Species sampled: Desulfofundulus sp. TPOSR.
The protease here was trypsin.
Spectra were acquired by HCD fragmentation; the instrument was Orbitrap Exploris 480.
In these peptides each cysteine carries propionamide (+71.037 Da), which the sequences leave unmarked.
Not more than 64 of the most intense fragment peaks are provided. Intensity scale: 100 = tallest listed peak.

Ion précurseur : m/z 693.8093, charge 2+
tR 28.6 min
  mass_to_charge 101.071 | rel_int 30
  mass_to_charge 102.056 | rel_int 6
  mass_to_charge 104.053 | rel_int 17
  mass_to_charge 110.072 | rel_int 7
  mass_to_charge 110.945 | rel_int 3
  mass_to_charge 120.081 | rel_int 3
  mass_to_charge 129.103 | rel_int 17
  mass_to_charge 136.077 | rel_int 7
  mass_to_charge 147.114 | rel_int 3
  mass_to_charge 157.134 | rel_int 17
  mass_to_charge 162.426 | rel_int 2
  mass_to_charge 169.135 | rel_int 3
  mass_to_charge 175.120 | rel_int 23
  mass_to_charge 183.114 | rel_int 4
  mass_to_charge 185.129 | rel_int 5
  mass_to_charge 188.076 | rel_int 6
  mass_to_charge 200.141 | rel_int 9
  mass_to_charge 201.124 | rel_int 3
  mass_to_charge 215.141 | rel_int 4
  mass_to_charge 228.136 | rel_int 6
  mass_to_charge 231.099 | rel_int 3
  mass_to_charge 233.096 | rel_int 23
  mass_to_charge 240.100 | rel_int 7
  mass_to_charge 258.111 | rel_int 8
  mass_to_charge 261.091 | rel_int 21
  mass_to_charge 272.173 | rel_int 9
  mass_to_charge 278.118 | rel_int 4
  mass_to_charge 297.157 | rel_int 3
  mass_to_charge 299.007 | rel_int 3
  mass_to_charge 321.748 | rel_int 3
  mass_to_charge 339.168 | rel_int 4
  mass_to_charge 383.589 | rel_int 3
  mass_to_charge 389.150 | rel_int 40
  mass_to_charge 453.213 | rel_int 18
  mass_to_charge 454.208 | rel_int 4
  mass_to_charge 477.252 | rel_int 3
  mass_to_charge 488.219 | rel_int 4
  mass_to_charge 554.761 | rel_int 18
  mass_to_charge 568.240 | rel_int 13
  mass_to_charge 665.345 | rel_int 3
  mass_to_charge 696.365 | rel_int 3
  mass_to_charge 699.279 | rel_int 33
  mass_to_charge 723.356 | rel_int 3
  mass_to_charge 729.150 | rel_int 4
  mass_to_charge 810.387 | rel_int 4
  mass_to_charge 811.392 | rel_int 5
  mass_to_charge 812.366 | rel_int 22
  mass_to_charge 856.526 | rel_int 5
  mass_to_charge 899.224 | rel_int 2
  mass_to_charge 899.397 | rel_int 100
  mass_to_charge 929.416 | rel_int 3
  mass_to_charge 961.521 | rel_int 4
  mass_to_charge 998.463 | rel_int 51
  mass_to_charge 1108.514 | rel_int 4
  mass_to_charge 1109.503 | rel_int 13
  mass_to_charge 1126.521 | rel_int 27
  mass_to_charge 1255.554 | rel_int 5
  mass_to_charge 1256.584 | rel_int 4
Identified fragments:
immonium Q 101.071
immonium E 102.056
immonium M 104.053
immonium Y 136.077
y1 175.120
SI-H2O internal 183.114
QV-CO internal 200.141
SI internal 201.124
QV internal 228.136
a2 233.096
EQ-H2O internal 240.100
EQ internal 258.111
b2 261.091
b3 389.150
y3 453.213
b4 488.219
y9-H2O(2+) 554.761
y4 568.240
y5 699.279
y6 812.366
y7 899.397
y8 998.463
y9-H2O 1108.514
y9-NH3 1109.503
y9 1126.521
y10 1255.554
Top candidate: MEQVSIMDYDR
Estimated confidence: high, 99%
Alternatives: none
Modified residues: none
Intensity explained: 78%
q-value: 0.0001
Neutral mass: 1385.604 Da